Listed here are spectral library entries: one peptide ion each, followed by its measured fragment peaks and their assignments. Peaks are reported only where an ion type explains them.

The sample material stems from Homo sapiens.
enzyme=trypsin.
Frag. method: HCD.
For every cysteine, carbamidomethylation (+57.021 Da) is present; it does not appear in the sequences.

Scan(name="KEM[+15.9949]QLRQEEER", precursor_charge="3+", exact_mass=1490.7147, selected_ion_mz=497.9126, mz=np.array([102.0546, 112.0867, 175.1185, 230.1515, 240.1338, 241.1182, 258.1414, 304.1606, 423.6996, 433.1971, 480.2510, 492.2354, 535.7625, 544.2759, 562.2492, 585.7951, 594.7863, 617.7947, 650.3165, 673.3090, 673.8088, 682.3159, 690.2995]), intensity=np.array([31, 25, 160, 32, 43, 51, 32, 196, 33, 34, 58, 483, 34, 84, 37, 432, 52, 226, 999, 40, 72, 526, 65]), annotation=["immonium E", "immonium R-17", "y1", "a2", "b2-18", "b2-17", "b2", "y2", "y6(2+)", "y3", "y7(2+)", "precursor-17(3+)", "y8-17(2+)", "y8(2+)", "y4", "y9-64(2+)", "b9(2+)", "y9(2+)", "y10-64(2+)", "y10-18(2+)", "y10-17(2+)", "y10(2+)", "y5"])
How sure: 99%

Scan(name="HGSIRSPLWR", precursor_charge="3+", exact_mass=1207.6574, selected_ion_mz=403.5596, mz=np.array([110.0721, 112.0877, 157.1094, 158.0929, 159.0924, 167.0940, 173.1296, 175.1198, 195.0883, 201.1238, 276.1567, 282.1185, 286.1745, 319.6773, 361.1974, 397.5540, 424.7426, 474.2817, 507.7940, 527.7990, 536.3092, 571.3363, 621.3108, 658.3694]), intensity=np.array([999, 48, 13, 16, 97, 21, 23, 314, 65, 18, 28, 13, 14, 12, 24, 23, 21, 14, 51, 47, 513, 79, 15, 57]), annotation=["immonium H", "immonium R-17", "y1-18", "y1-17", "immonium W", "a2", "int(SI-28)", "y1", "b2", "int(SI)", "b5(2+)", "b3", "y4(2+)", "b6(2+)", "y2", "precursor-18(3+)", "b8(2+)", "y3", "y8(2+)", "y9-17(2+)", "y9(2+)", "y4", "b6-17", "y5"])
How sure: 99%

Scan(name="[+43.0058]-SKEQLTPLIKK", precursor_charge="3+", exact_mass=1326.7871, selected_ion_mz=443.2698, mz=np.array([101.0713, 102.0554, 129.1024, 130.0864, 147.1128, 183.1493, 187.1441, 197.1280, 211.1442, 215.1390, 240.0981, 242.1136, 242.1489, 242.1863, 257.1973, 258.1086, 258.1442, 259.1400, 275.2078, 299.7179, 312.1921, 324.2281, 350.2414, 353.1822, 357.1758, 365.6900, 371.1556, 371.1918, 388.1826, 388.2918, 405.2093, 452.3232, 462.3022, 472.2409, 499.2145, 501.3762, 516.2414, 526.3299, 598.4289, 601.3314, 611.3149, 612.2983, 629.3256, 699.4767, 812.5620]), intensity=np.array([39, 72, 694, 137, 214, 140, 29, 24, 332, 60, 78, 133, 23, 167, 63, 127, 28, 147, 282, 368, 29, 147, 40, 40, 71, 40, 63, 38, 118, 173, 71, 85, 36, 58, 126, 135, 295, 57, 999, 42, 44, 90, 137, 107, 44]), annotation=["immonium Q", "immonium E", "y1-18", "y1-17", "y1", "int(PL-28)", "int(LT-28)", "int(LT-18)", "int(PL)", "int(LT)", "int(EQ-18)", "b2-17", "int(QL)", "int(IK)", "y2-18", "int(EQ)", "int(KE)", "b2", "y2", "y5(2+)", "int(LTP)", "int(PLI)", "y6(2+)", "int(EQL-18)", "b6-17(2+)", "b6(2+)", "b3-17", "int(EQL)", "b3", "y3", "b7-18(2+)", "int(PLIK)", "y8-17(2+)", "int(EQLT)", "b4-17", "y4", "b4", "y9-18(2+)", "y5", "a5", "b5-18", "b5-17", "b5", "y6", "y7"])
How sure: 99%